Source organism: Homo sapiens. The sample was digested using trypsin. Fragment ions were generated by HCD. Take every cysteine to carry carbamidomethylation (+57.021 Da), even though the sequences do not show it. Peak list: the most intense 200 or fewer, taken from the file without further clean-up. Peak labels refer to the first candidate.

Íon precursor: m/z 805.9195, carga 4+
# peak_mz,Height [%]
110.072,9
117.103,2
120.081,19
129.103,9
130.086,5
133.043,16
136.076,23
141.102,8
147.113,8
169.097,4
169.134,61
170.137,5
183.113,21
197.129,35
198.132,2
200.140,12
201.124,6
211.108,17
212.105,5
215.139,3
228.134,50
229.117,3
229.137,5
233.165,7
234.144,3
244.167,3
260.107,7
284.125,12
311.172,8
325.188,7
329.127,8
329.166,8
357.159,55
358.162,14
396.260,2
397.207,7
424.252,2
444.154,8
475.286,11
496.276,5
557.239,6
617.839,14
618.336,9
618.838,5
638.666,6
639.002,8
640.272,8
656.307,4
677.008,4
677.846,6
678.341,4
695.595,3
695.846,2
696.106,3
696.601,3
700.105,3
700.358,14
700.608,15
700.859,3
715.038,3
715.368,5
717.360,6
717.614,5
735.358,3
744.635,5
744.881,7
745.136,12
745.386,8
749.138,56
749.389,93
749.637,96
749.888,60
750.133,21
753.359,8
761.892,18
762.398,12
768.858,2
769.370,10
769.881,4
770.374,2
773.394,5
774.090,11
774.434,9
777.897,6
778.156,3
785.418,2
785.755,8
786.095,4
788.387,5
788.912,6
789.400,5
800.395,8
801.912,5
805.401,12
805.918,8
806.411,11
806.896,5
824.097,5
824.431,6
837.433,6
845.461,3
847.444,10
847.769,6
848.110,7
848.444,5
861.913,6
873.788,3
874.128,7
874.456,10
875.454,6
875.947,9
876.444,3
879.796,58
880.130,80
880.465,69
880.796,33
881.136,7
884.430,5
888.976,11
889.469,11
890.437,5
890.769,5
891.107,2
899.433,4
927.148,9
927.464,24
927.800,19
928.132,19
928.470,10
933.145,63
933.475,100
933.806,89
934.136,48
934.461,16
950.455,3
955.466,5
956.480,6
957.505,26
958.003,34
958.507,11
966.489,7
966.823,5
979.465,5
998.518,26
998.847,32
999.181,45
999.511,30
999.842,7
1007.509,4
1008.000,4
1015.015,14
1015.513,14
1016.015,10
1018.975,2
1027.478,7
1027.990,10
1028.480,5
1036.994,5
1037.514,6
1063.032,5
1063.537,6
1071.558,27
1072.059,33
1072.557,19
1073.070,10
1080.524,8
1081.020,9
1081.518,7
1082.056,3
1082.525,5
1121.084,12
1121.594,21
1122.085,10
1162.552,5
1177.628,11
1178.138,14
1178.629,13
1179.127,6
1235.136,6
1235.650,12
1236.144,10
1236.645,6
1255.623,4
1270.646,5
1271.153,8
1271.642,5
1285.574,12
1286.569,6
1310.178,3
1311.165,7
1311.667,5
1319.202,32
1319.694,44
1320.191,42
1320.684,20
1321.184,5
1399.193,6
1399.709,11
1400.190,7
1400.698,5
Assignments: 147.113 [y1] | 475.286 [y4] | 617.839 [y10^2] | 788.912 [y13^2] | 845.461 [y14^2] | 888.976 [y15^2] | 957.505 [y16^2] | 638.666 [y16^3] | 1015.015 [y17^2] | 677.008 [y17^3] | 1071.558 [y18^2] | 1121.084 [y19^2] | 1177.628 [y20^2] | 785.418 [y20^3] | 1235.136 [y21^2] | 1270.646 [y22^2] | 847.444 [y22^3] | 1319.202 [y23^2] | 879.796 [y23^3] | 1399.193 [y24^2] | 933.145 [y24^3] | 998.518 [y26^3] | 749.138 [y26^4] | 228.134 [b2] | 325.188 [b3] | 424.252 [b4] | 129.103 [y1-18] | 130.086 [y1-17] | 1063.032 [y18-17^2] | 1310.178 [y23-18^2] | 211.108 [b2-17] | 735.358 [b7-17] | 927.464 [b17-18^2] | 200.140 [a2] | 396.260 [a4] | 805.918 [prec^4] | 284.125 [int. PAD] | 311.172 [int. NPV] | 329.127 [int. CPA] | 357.159 [int. PVC] | 397.207 [int. PADL] | 444.154 [int. CPAD] | 496.276 [int. PADLV] | 640.272 [int. PVCPAD] | 110.072 [imm H] | 120.081 [imm F] | 133.043 [imm C(cam)] | 229.137 [b2 isotope] | 358.162 [int. PVC isotope] | 618.336 [y10^2 isotope] | 618.838 [y10^2 2nd isotope] | 639.002 [y16^3 isotope] | 749.389 [y26^4 isotope] | 749.637 [y26^4 2nd isotope] | 749.888 [y26^4 3rd isotope] | 880.130 [y23^3 isotope] | 880.465 [y23^3 2nd isotope] | 880.796 [y23^3 3rd isotope] | 933.475 [y24^3 isotope] | 933.806 [y24^3 2nd isotope] | 934.136 [y24^3 3rd isotope] | 958.003 [y16^2 isotope] | 958.507 [y16^2 2nd isotope] | 998.847 [y26^3 isotope] | 999.181 [y26^3 2nd isotope] | 999.511 [y26^3 3rd isotope] | 1015.513 [y17^2 isotope] | 1016.015 [y17^2 2nd isotope] | 1063.537 [y18-17^2 isotope] | 1072.059 [y18^2 isotope] | 1072.557 [y18^2 2nd isotope] | 1121.594 [y19^2 isotope] | 1178.138 [y20^2 isotope] | 1271.153 [y22^2 isotope] | 1319.694 [y23^2 isotope] | 1320.191 [y23^2 2nd isotope] | 1320.684 [y23^2 3rd isotope]
Candidates:
1) INPVCPADLVIDHSIQVDFNRRADSLQK, probability 99%
Mods: only the fixed ones
Chemical formula: C139H226N42O44S
Calculated mass: 3219.6459 Da
Share of listed intensity explained: 66%
Source protein: Cytoplasmic aconitate hydratase (ACO1, P21399)
Residues: 114-141